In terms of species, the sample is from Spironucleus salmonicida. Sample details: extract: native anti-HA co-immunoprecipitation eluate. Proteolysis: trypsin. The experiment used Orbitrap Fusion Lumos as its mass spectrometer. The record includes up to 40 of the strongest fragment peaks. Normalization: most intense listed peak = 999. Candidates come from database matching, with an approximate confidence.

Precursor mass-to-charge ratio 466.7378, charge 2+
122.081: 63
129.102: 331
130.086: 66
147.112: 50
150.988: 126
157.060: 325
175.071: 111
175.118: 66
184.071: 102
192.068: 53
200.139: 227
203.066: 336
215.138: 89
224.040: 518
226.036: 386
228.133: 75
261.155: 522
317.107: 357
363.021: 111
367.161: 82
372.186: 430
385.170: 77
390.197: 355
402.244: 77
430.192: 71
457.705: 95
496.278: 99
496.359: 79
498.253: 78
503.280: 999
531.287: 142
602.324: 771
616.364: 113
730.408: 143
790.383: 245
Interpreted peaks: y1 +K 147.112, y2 +N 261.155, y3 +E 390.197, y4 +I 503.280, y5 +I 616.364, y6 +N 730.408, b2 +SD 203.066, b3 +N 317.107, b4 +I 430.192, y1-H2O 129.102, y1-NH3 130.086, y3-H2O 372.186, a2 175.071, internal NI-CO 200.139, internal NI 228.133
Possible peptides:
1. SDNIIENK, high, 99%
Modified residues: none
Chemical formula: C38H65N11O16
Calculated mass: 931.4611 Da
Precursor mass error: -0.0 ppm
Cleavages seen: 6 of 7
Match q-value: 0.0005
Precursor neutral mass: 931.461 Da